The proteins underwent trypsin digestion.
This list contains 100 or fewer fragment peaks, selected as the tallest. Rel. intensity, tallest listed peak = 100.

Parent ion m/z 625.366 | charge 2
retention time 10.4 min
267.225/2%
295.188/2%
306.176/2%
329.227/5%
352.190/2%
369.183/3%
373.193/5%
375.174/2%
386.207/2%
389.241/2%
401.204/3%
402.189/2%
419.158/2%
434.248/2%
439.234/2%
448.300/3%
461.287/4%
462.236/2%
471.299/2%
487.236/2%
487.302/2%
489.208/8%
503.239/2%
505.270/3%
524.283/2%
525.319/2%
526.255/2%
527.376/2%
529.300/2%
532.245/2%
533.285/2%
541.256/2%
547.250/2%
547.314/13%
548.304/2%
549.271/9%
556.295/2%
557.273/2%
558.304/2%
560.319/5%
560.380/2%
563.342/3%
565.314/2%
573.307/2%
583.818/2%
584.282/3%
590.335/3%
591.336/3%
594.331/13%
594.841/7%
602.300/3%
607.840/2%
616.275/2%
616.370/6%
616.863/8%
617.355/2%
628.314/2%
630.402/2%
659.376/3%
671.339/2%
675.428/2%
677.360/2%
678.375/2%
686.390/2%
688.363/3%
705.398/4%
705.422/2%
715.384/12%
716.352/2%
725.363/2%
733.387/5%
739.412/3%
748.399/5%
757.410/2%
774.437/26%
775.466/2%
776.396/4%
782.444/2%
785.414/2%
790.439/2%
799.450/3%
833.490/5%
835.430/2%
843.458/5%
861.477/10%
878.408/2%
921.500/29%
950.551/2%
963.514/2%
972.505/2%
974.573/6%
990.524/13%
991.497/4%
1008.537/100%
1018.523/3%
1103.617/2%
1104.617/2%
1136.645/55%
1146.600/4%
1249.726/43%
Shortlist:
#1 LKSFNLSALEK, probability 0.99
Modified residues: none
Theoretical neutral mass: 1248.7078 Da
Intensity explained: 62%
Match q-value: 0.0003
Observed mass: 1248.717 Da
Stretches of unproven order: none
Fragment annotation:
* 1008.537 = y9
* 1136.645 = y10
* 1249.726 = parent
* 921.500 = y8
* 774.437 = y7
* 990.524 = y9-H2O
* 547.314 = y5
* 861.477 = b8
* 616.863 = parent-NH3^2+
* 974.573 = b9
* 616.370 = parent-H2O^2+
* 560.319 = y10-NH3^2+
* 833.490 = a8
* 843.458 = b8-H2O
* 991.497 = y9-NH3
* 401.204 = internal-SALE
* 590.335 = b5
* 1104.617 = b10 13C
* 790.439 = b7
* 757.410 = y7-NH3
* 386.207 = internal-NLSA
* 1103.617 = b10
* 462.236 = internal-SFNL
* 389.241 = y3
* 686.390 = b6-NH3
* 573.307 = b5-NH3
* 529.300 = y5-H2O